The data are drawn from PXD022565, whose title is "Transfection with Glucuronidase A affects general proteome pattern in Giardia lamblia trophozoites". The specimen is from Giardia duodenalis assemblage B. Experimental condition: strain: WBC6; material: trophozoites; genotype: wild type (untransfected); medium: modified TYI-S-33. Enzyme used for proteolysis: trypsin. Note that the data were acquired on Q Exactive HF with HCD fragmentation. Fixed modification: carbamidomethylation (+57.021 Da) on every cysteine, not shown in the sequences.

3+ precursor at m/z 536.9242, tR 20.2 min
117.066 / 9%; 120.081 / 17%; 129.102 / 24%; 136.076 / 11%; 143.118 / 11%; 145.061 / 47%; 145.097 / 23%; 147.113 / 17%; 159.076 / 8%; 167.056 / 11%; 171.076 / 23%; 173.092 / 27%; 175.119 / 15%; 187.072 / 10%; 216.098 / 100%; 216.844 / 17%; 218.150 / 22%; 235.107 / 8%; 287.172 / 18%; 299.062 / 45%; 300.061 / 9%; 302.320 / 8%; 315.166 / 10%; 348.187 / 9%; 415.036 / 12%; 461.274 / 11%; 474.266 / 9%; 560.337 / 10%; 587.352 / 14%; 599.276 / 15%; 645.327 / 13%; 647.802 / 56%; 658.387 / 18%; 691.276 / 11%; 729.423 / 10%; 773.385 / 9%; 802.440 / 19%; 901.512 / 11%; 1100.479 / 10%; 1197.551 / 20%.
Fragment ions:
- y1, 147.113
- y2, 218.150
- y10, 1197.551
- y10++, 599.276
- y11++, 647.802
- b2, 145.061
- b3, 216.098
- b4, 315.166
- y1-H2O, 129.102
- a2, 117.066
- a4, 287.172
- internal PPSYMD, 691.276
- Y immonium, 136.076
Peptide call: SGAVPPSYMDKEEAK (confident)
PTMs: none; Elemental formula: C69H109N17O25S; Calculated mass: 1607.7501 Da; Precursor error: +0.4 ppm; Matched intensity: 48%; Bond coverage: 6 of 14; Precursor neutral mass: 1607.751 Da
Probable second peptide in the scan: TAVNQVINSK, charge 2, m/z 537.30; its peaks: b2 173.092, y3 348.187, y4 461.274, y5 560.337, y7 802.440, y8 901.512